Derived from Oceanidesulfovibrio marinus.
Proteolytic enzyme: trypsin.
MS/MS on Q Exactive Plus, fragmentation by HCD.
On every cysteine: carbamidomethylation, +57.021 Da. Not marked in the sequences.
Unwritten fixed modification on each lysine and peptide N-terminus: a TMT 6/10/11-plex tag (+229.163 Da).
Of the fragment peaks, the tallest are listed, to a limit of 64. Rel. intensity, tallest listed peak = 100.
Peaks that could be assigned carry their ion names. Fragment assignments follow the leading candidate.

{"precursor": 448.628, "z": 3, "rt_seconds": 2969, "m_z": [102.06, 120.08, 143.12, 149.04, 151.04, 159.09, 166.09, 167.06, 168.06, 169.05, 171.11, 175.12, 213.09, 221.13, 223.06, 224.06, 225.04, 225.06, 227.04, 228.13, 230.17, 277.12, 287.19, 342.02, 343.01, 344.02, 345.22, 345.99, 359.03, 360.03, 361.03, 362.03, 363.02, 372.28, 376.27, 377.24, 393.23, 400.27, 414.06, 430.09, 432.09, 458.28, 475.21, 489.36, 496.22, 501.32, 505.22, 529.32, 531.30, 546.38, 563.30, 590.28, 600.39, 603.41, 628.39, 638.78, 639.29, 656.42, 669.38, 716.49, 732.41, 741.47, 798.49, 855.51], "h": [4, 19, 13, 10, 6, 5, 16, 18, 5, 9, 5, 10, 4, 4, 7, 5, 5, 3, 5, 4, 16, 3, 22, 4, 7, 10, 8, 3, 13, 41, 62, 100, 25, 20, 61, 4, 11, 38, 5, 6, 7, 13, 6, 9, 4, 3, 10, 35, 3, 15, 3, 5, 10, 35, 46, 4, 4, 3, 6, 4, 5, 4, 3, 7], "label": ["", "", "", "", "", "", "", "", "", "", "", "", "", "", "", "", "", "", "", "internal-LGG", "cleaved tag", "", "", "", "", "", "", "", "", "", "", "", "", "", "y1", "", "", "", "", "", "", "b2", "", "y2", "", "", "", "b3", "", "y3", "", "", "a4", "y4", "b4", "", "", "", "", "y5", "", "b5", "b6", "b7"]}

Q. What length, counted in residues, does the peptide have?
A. Its length is 9 residues.

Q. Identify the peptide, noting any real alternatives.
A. LN[Deamidated]AVLGGIK - high

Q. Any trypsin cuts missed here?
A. None.

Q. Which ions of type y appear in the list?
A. y1, y2, y3, y4 and y5.

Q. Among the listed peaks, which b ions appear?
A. b2, b3, b4, b5, b6 and b7.